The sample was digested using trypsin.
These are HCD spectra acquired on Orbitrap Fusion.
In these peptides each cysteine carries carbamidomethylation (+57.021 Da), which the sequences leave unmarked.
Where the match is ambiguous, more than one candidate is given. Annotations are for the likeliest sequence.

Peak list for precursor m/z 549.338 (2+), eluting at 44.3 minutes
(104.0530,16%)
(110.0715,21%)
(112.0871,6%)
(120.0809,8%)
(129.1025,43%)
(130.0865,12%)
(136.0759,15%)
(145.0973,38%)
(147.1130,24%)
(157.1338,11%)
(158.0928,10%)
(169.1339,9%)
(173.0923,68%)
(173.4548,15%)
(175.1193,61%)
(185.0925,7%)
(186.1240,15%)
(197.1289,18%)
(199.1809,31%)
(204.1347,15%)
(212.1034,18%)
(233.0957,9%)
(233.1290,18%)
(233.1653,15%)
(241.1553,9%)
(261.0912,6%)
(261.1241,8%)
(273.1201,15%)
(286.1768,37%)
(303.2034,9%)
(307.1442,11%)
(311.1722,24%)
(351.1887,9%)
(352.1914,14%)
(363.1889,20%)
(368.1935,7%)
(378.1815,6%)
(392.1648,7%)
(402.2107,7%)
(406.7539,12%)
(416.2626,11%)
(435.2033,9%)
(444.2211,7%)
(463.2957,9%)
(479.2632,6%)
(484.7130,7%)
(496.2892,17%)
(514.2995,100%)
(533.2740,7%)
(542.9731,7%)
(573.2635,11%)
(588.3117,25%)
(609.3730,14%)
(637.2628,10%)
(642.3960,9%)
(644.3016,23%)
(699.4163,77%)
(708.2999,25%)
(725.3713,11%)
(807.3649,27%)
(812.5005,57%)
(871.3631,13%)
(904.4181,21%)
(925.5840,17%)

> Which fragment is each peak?
129.10: y1-H2O
130.09: y1-NH3
145.10: a2
147.11: y1
173.09: b2
186.12: y2-H2O
204.13: y2
286.18: b3
303.20: y3
311.17: PNV internal
368.19: PNVG internal
406.75: y8^2
463.30: y9^2
514.30: y5
642.40: y6
699.42: y7
812.50: y8
925.58: y9

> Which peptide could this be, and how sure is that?
TAIIGKPNVGK (prob. 99%)
Probable co-eluting peptide: MPYAEAM(ox)DR, 2+, precursor 550.23. Ions: y1 175.12, b3 392.16, y5 637.26, y6 708.30, y7 871.36